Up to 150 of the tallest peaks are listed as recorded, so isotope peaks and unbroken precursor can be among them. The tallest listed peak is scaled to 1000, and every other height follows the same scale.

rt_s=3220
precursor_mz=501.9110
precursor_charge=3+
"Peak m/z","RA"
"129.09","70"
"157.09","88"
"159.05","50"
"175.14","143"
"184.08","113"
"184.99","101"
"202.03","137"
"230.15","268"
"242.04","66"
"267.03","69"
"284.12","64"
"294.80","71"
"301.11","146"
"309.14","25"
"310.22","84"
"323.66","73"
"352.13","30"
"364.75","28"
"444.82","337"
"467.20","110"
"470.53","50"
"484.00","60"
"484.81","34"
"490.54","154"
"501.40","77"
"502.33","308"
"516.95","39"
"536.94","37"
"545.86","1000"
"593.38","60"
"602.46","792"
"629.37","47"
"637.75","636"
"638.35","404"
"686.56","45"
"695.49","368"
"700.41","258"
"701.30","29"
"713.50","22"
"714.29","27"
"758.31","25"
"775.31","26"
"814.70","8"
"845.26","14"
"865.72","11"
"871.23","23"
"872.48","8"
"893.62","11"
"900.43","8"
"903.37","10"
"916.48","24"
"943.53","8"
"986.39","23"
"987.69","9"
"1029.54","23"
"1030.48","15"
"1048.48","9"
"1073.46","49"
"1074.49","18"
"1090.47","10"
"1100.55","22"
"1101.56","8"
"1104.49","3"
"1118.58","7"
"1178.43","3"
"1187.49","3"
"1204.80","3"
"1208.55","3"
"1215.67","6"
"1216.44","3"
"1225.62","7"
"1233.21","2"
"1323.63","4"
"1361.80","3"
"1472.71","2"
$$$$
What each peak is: 545.86 [y8++] | 602.46 [y9++] | 637.75 [y10++] | 695.49 [y11++] | 444.82 [y6++] | 230.15 [b2+] | 490.54 [y3+] | 301.11 [b3+] | 175.14 [y1+] | 202.03 [a2+] | 157.09 [y1-H2O+] | 323.66 [y4++] | 284.12 [b3-NH3+] | 593.38 [y9-H2O++] | 159.05 [W immonium] | 1073.46 [y8-NH3+] | 686.56 [y11-H2O++] | 536.94 [y8-H2O++] | 775.31 [y5+] | 1074.49 [y8-NH3+ iso1]
Top candidate: NDALSDLERWER - almost certain
Modified residues: none; Backbone bonds with an ion: 9 of 11; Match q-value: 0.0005; Source protein: Arf-GAP with GTPase, ANK repeat and PH domain-containing protein 1 (Agap1, E9Q3K3); Protein positions: 206-217; Organism: Mus musculus; Order taken from the database: S5-D6, W10-E11

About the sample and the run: The sample originates from Mus musculus. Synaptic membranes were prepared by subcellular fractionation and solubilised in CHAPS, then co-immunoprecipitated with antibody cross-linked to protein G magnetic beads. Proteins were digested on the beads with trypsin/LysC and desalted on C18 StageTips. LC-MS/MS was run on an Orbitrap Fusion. Recorded for this sample: strain: Swiss; material: brain synaptic membrane fraction; time: postnatal day 15; extract: co-immunoprecipitation, on-bead tryptic digest. For digestion, trypsin was used. Instrument: Orbitrap Fusion (fragmentation by HCD). The fragment scans are low resolution (about ±0.5 m/z).